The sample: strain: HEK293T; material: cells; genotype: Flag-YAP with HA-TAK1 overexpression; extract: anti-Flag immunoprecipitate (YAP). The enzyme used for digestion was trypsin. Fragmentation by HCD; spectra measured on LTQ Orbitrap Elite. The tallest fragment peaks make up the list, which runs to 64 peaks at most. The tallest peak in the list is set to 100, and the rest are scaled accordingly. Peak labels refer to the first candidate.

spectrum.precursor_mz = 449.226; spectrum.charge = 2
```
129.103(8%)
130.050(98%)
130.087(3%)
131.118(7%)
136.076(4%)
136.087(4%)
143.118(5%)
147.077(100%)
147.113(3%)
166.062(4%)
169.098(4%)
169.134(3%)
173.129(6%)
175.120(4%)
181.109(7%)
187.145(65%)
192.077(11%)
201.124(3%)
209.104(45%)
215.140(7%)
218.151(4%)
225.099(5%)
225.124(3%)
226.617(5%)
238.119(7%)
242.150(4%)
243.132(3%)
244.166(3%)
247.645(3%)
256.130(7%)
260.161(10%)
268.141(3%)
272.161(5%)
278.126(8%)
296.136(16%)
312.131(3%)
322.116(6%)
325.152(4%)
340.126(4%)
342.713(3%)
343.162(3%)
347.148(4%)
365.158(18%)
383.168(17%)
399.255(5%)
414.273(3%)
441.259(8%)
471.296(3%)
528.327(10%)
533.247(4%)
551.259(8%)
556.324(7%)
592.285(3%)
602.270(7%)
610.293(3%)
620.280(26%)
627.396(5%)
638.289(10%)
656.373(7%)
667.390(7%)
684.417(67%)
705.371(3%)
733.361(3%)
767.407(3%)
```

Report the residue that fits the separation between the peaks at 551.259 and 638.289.
The observed gap, 87.030, agrees with the residue mass of serine (S), 87.032.

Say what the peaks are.
y1 at 147.077, y2 at 260.161, b2 at 209.104, b3 at 296.136, b4 at 383.168, b6 at 551.259, b7 at 638.289, y1-NH3 at 130.050, y2-H2O at 242.150, y2-NH3 at 243.132, b3-H2O at 278.126, b4-H2O at 365.158, b6-H2O at 533.247, b7-H2O at 620.280, b8-H2O at 733.361, a2 at 181.109, a3 at 268.141, a7 at 610.293, PA internal at 169.098, SL-CO internal at 173.129, SL internal at 201.124, HS internal at 225.099, SPA-H2O internal at 238.119, SPA internal at 256.130, ASL internal at 272.161, HSS internal at 312.131, SSPA internal at 343.162

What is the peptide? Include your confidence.
AHSSPASLQ (prob. 99%)

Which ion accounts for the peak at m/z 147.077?
m/z 147.077 is y1: the last residue (Q), charge 1+.